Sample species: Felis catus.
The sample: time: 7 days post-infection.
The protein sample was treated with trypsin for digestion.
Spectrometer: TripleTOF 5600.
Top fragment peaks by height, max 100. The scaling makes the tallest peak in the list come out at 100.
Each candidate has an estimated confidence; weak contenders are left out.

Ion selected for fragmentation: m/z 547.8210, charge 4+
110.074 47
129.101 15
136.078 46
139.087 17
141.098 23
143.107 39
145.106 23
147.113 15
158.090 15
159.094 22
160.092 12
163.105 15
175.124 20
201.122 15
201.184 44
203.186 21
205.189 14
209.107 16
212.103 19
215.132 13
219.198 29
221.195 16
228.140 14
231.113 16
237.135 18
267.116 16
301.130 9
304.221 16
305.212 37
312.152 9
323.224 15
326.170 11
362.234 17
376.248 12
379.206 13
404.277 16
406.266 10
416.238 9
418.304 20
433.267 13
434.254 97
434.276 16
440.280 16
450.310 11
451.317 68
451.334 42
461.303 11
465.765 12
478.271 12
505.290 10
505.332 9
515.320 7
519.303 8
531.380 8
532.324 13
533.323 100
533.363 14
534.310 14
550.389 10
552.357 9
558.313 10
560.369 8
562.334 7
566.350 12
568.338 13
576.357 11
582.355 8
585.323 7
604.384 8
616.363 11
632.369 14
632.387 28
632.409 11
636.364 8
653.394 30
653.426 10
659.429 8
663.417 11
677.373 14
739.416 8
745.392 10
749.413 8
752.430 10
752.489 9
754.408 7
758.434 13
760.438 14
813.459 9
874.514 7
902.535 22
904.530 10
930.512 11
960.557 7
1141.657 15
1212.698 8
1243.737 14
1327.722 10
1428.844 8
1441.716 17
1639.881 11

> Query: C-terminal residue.
Residue: lysine (K).

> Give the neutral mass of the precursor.
With 1.00728 as the proton mass, (m/z − 1.00728) × 4 = 2187.255 Da.

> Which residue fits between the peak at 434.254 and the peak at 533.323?
A residue mass of 99.068, that of valine (V), matches the observed gap of 99.069.

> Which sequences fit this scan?
(+304.21)-EVVQNALGLAHVAMK(+304.21) (confidence 99%)

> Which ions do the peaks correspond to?
- b2, 533.323
- b1, 434.254
- y1, 451.317
- intact tag, 305.212
- y3, 653.394
- b3, 632.387
- b4, 760.438
- y9, 1243.737
- int. GLAH, 379.206
- a1, 406.266
- a2, 505.332
- y3-NH3, 636.364
- y11, 1428.844
- y2, 582.355
- y6, 960.557
- b2-H2O, 515.320

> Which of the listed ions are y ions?
y1, y2, y3, y6, y9 and y11.